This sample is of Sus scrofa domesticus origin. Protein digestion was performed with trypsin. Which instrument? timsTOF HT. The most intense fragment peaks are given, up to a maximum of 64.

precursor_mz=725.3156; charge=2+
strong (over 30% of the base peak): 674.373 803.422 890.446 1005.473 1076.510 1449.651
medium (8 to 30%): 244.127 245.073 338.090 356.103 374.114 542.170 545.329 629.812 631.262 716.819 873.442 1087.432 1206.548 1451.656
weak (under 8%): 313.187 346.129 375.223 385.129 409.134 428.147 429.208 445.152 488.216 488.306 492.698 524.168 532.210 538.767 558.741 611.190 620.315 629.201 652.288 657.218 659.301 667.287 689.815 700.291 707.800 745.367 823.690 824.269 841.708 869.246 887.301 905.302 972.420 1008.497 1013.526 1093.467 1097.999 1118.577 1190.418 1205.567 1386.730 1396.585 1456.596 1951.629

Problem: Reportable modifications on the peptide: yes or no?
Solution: No, nothing to report.

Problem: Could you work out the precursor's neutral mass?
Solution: It comes to 1448.617 Da, via (m/z − 1.00728) × 2.

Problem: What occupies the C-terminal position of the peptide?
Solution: Lysine, written K.

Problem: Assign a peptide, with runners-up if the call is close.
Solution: EDEADSEEGLDLK - 99%

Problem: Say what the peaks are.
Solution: {"245.073": "b2", "346.129": "a3", "356.103": "b3-H2O", "374.114": "b3", "375.223": "y3", "445.152": "b4", "488.306": "y4", "538.767": "y10++", "542.170": "b5-H2O", "545.329": "y5", "629.201": "b6-H2O", "652.288": "y12-NH3++", "674.373": "y6", "803.422": "y7", "887.301": "b8-H2O", "890.446": "y8", "905.302": "b8", "1005.473": "y9", "1076.510": "y10", "1190.418": "b11", "1205.567": "y11"}

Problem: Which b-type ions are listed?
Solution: b2, b3, b4, b8 and b11.

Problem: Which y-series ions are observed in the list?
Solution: y3, y4, y5, y6, y7, y8, y9, y10 and y11.

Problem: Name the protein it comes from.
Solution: Fibrinogen alpha chain (A0A8D1JIP8), residues 659 to 671 (other genes whose proteins hold it: 15).

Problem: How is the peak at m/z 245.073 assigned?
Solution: Peak m/z 245.073 -> b2: the first 2 residues (ED), charge 1+.